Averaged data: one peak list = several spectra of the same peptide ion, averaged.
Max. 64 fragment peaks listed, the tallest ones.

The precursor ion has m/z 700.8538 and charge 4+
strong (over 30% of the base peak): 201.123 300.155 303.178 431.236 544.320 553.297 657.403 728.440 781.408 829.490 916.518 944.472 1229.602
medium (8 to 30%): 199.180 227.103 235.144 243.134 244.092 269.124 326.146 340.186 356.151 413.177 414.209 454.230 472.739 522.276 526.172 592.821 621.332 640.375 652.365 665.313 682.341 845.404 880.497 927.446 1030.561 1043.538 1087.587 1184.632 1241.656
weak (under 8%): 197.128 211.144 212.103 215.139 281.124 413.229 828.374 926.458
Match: VPLENVEYVADLGC(cam)GPGNSTALLQQR
Estimated confidence: firm, 99%
PTMs: carbamidomethylation on C14 | Formula: C120H194N34O41S | Calculated monoisotopic mass: 2799.3861 Da | Backbone bonds with an ion: 18 of 25 | Protein's organism: Escherichia coli | Order taken from the database: V1-P2, L3-N5, A10-D11, L12-C14, Q25-R26
Peak identities: b2 = 197.13; int. PL = 211.14; int. GPG = 212.10; int. LE-CO = 215.14; int. LE = 243.13; int. EN = 244.09; int. PGN = 269.12; int. ADL = 300.16; y2 = 303.18; int. GPGN = 326.15; int. PLE = 340.19; int. PGNS = 356.15; y3-H2O = 413.23; y3-NH3 = 414.21; y3 = 431.24; int. PLEN = 454.23; y4 = 544.32; b5 = 553.30; y11^2 = 592.82; y12^2 = 621.33; y5-NH3 = 640.38; b6 = 652.37; y5 = 657.40; int. PLENVE = 682.34; y6 = 728.44; b7 = 781.41; y7 = 829.49; y8 = 916.52; b8-H2O = 926.46; b8-NH3 = 927.45; b8 = 944.47; y9 = 1030.56; b9 = 1043.54; y10 = 1087.59; y11 = 1184.63; b11 = 1229.60; y12 = 1241.66

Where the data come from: Source species: Escherichia coli. Frag. method: HCD.